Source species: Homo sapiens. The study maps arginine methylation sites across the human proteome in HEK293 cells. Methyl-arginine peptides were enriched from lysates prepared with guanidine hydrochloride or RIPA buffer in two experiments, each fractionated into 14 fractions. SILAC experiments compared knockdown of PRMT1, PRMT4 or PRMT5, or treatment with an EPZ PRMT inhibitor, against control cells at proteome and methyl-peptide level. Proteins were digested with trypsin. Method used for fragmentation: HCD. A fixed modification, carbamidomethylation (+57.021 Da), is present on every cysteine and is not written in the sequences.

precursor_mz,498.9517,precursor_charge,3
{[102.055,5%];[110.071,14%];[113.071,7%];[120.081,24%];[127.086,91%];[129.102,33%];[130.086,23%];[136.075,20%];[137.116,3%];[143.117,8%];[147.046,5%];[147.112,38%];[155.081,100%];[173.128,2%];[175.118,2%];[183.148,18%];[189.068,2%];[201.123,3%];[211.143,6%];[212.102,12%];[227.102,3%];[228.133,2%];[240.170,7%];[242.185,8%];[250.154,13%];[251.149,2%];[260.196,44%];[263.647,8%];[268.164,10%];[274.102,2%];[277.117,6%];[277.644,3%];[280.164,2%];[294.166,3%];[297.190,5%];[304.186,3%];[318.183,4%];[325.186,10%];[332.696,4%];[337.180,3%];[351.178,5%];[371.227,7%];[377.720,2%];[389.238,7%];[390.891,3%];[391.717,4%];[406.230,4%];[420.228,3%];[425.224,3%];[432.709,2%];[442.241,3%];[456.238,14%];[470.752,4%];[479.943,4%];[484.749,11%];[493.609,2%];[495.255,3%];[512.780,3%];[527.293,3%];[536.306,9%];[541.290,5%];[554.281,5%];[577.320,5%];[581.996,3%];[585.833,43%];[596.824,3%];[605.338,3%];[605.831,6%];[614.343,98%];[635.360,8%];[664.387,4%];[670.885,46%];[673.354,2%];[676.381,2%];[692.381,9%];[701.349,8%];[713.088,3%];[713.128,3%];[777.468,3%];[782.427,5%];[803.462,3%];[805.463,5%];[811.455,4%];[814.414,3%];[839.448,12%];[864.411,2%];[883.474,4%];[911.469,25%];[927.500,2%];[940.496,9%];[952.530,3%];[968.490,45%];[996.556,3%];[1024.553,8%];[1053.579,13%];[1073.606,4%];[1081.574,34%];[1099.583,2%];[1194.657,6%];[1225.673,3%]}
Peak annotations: y_1 +K at 147.112, y_2 +L at 260.196, y_3 +E at 389.238, y_4 +F at 536.306, y_7 +GPI at 803.462, y_10 +GGR at 1073.606, y_11²⁺ +P at 585.833, y_12²⁺ +G at 614.343, y_13²⁺ +L at 670.885, y_14³⁺ +P at 479.943, b_2 +GP at 155.081, b_3 +L at 268.164, b_4 +G at 325.186, b_8 at 692.381, y_1-H2O at 129.102, y_1-NH3 at 130.086, y_2-H2O at 242.185, y_3-H2O at 371.227, y_11-NH3²⁺ at 577.320, y_12-H2O²⁺ at 605.338, y_12-NH3²⁺ at 605.831, b_3-H2O at 250.154, a_2 at 127.086, a_3 at 240.170, a_4 at 297.190, a_8 at 664.387, internal PL-CO at 183.148, internal PL at 211.143, internal GPG at 212.102, internal FE at 277.117, internal PGGRG at 425.224, immonium E at 102.055, immonium F at 120.081
Suggested sequence: GPLGPGGRGPIFELK (secure, 99%)
Modifications: none
Formula: C69H111N19O18
Explained intensity: 63%
Bond coverage: 10 of 14
Protein match: Cell death regulator Aven (AVEN, Q9NQS1)
Location: 231-245
Order taken from the database: G6-R8, G9-I11